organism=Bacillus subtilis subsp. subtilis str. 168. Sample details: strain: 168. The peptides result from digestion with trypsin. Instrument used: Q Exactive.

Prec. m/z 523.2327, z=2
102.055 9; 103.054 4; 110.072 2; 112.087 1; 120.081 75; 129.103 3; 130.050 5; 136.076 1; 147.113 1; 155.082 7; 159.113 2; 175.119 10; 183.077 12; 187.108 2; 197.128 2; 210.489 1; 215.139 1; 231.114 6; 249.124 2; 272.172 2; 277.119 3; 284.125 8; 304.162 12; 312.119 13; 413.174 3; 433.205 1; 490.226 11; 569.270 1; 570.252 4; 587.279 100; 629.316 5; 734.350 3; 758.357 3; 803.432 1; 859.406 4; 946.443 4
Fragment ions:
175.119: y1
304.162: y2
433.205: y3
490.226: y4
587.279: y5
734.350: y6
312.119: b3
569.270: y5-H2O
570.252: y5-NH3
183.077: b2-H2O
102.055: a1
284.125: a3
155.082: int PG
112.087: imm. R-NH3
120.081: imm. F
What it could be:
- EAE(-h2o)FPGEER (55%)
- E(-h2o)AEFPGEER (35%)
Localization is not certain.
Protein: 2,3-bisphosphoglycerate-independent phosphoglycerate mutase (gpmI, P39773); Protein positions: 349-357